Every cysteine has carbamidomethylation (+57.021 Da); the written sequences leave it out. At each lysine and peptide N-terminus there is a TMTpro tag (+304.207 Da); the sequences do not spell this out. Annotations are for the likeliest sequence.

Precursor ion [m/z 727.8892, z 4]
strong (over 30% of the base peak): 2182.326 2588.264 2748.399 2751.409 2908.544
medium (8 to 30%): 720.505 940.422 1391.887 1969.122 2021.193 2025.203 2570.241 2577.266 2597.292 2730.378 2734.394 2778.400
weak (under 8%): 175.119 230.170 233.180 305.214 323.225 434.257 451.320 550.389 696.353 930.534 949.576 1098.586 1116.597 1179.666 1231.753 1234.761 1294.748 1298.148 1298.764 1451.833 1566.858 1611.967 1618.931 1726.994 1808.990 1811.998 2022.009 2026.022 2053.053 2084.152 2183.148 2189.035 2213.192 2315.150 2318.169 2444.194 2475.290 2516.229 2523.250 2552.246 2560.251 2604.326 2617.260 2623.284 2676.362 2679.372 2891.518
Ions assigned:
mz,ion
175.119,y1
720.505,y3
949.576,y5
1179.666,y7
1611.967,y8
1726.994,y9
1969.122,y11
2084.152,y12
2213.192,y13
2475.290,y15
434.257,b1
696.353,b3
940.422,b5
2189.035,b13
1098.586,y13-17^2+
2604.326,b14-17
2908.544,prec
305.214,tag ion
Matches:
1) EFDEDLEDKTENDKIR | 99%
Mods: only the fixed ones; Molecular formula: C107[13C]21H205N25[15N]6O44; Precursor mass error: -0.2 ppm; Intensity explained: 28%; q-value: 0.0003; Precursor neutral mass: 2907.528 Da

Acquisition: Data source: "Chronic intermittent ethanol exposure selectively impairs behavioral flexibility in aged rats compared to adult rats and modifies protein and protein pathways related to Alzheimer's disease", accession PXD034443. The sample analysed here came from Rattus norvegicus. The sample: material: hippocampus; time: aged (70 weeks old at start); tmt mix: ethanol gavage and water gavage rats; fraction: 13. The sample was digested using trypsin. The instrument in this experiment was Q Exactive HF.